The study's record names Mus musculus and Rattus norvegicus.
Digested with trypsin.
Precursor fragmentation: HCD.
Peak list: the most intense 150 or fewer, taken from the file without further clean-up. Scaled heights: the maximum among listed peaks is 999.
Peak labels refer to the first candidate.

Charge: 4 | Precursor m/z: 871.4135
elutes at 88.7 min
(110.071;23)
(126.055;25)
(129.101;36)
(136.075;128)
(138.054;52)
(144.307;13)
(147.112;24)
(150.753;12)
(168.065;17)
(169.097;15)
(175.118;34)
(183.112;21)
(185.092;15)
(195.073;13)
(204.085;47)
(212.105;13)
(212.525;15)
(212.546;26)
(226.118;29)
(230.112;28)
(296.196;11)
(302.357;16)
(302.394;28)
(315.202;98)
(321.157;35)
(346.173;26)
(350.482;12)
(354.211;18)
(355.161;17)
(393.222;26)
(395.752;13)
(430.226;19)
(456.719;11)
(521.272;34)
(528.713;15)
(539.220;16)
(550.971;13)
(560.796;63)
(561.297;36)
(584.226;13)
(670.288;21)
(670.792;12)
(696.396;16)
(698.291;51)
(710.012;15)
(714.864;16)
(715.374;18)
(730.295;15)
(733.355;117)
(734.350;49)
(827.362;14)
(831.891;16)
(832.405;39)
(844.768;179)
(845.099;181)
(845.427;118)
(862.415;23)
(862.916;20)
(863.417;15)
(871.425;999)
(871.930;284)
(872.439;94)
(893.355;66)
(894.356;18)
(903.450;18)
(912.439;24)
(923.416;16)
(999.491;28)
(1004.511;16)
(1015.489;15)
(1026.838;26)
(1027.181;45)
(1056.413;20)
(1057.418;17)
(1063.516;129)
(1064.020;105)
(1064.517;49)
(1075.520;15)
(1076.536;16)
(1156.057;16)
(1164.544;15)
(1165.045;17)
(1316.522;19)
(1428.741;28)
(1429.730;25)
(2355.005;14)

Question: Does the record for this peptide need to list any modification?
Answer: Yes, this peptide carries propionamide on C30.

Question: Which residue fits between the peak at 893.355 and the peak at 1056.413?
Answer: Taking the difference yields 163.058, in agreement with tyrosine (Y), residue mass 163.063.

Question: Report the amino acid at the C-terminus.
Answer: K (lysine).

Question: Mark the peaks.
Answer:
y1+ +K: 147.112
y2+ +C(+71.04): 321.157
y4+ +SL: 521.272
y6+ +PD: 733.355
y7+ +V: 832.405
y8+ +A: 903.450
y9+ +T: 1004.511
y10+ +A: 1075.520
y13+ +PQK: 1428.741
y13++: 714.864
y20++: 1063.516
y22++ +TT: 1164.544
b2+ +TQ: 230.112
b6+: 730.295
b7+ +Y: 893.355
b8+ +Y: 1056.413
y1-H2O+: 129.101
y22-NH3++: 1156.057
b2-H2O+: 212.105
b5-NH3+: 584.226
internal PGA: 226.118
internal PQK: 354.211
internal PGAE: 355.161
imm(Y): 136.075
y13++ isotope: 715.374
y6+ isotope: 734.350
b7+ isotope: 894.356
b8+ isotope: 1057.418
y20++ isotope: 1064.020
y20++ 2nd isotope: 1064.517
y10+ isotope: 1076.536
y22++ isotope: 1165.045
y13+ isotope: 1429.730

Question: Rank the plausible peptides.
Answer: TQDQQEYYVTTPGAEVEDPQKATAVPDSLC(+71.04)K (90%)